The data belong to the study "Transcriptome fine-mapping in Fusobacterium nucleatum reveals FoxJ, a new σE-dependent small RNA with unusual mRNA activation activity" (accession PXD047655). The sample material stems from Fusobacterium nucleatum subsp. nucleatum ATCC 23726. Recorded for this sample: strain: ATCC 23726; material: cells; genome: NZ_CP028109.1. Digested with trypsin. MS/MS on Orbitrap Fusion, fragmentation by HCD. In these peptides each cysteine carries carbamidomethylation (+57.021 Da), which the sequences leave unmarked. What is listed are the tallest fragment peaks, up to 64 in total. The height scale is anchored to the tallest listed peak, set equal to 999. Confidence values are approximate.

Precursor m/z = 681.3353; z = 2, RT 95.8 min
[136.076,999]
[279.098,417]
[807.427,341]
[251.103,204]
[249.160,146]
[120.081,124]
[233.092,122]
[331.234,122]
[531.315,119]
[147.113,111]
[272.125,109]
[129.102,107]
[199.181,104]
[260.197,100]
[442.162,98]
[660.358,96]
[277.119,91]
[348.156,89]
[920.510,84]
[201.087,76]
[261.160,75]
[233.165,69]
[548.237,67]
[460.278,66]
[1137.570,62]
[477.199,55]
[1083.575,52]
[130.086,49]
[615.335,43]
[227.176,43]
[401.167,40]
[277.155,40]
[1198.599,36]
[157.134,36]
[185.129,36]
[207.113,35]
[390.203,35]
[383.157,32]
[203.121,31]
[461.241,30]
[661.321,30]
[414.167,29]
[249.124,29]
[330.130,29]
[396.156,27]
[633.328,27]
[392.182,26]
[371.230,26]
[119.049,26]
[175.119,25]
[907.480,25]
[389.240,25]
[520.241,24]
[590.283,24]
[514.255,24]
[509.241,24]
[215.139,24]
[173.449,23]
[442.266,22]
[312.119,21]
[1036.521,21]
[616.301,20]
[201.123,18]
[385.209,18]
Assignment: YDYIFEAEALK
Posterior probability: 0.99
Formula: C65H92N12O20
Calculated mass: 1360.6551 Da
Error: +0.7 ppm
Explained intensity: 82%
Bond coverage: 10 of 10
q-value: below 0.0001
From protein: Outer membrane protein (HMPREF0397_1767, D5REY2)
Position in protein: 129-139
Observed mass: 1360.656 Da
Order not fixed by the main ion series: none
Fragment ions:
[136.076,999] (Imm-Y)
[279.098,417] (b2)
[807.427,341] (y7)
[251.103,204] (a2)
[249.160,146] (internal YI-CO)
[120.081,124] (Imm-F)
[233.092,122] (unassigned)
[331.234,122] (y3)
[531.315,119] (y5)
[147.113,111] (y1)
[272.125,109] (internal AEA)
[129.102,107] (y1-H2O)
[199.181,104] (unassigned)
[260.197,100] (y2)
[442.162,98] (b3)
[660.358,96] (y6)
[277.119,91] (internal FE)
[348.156,89] (internal FEA)
[920.510,84] (y8)
[201.087,76] (internal EA)
[261.160,75] (internal IF)
[233.165,69] (internal IF-CO)
[548.237,67] (unassigned)
[460.278,66] (y4)
[1137.570,62] (unassigned)
[477.199,55] (internal FEAE)
[1083.575,52] (y9)
[130.086,49] (y1-NH3)
[615.335,43] (unassigned)
[227.176,43] (unassigned)
[401.167,40] (internal EAEA)
[277.155,40] (internal YI)
[1198.599,36] (y10)
[157.134,36] (internal AL-CO)
[185.129,36] (internal AL)
[207.113,35] (unassigned)
[390.203,35] (internal IFE)
[383.157,32] (unassigned)
[203.121,31] (unassigned)
[461.241,30] (internal IFEA)
[661.321,30] (unassigned)
[414.167,29] (a3)
[249.124,29] (internal FE-CO)
[330.130,29] (internal EAE)
[396.156,27] (unassigned)
[633.328,27] (unassigned)
[392.182,26] (internal DYI)
[371.230,26] (unassigned)
[119.049,26] (unassigned)
[175.119,25] (unassigned)
[907.480,25] (unassigned)
[389.240,25] (unassigned)
[520.241,24] (unassigned)
[590.283,24] (unassigned)
[514.255,24] (unassigned)
[509.241,24] (unassigned)
[215.139,24] (unassigned)
[173.449,23] (unassigned)
[442.266,22] (y4-H2O)
[312.119,21] (internal EAE-H2O)
[1036.521,21] (unassigned)
[616.301,20] (unassigned)
[201.123,18] (unassigned)
[385.209,18] (internal AEAL)